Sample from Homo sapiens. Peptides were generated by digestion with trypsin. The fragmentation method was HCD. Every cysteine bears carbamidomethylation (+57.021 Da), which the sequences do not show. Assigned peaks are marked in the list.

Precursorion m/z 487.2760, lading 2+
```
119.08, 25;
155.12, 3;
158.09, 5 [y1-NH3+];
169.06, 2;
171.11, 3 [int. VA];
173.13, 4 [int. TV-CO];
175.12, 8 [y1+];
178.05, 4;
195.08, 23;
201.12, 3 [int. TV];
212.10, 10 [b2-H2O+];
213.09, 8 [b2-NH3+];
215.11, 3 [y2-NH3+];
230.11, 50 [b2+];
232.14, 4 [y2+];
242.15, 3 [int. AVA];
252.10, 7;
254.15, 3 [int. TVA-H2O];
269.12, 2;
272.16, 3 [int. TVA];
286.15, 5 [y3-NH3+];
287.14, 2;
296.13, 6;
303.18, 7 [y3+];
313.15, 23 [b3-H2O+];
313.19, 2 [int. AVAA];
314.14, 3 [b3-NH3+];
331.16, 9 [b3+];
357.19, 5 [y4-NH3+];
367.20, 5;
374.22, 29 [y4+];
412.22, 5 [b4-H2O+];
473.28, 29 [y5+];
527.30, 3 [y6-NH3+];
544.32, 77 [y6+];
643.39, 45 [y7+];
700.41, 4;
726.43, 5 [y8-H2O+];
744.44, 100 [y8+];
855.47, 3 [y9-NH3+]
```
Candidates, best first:
- TQTVAVAAGR, high, 99%
Modified residues: none; Mass error: +2.3 ppm; Share of listed intensity explained: 84%; From protein: Interleukin-27 receptor subunit alpha (IL27RA, Q6UWB1); Protein positions: 78-87; Species: Homo sapiens; Observed mass: 972.537 Da; Stretches of unproven order: T1-Q2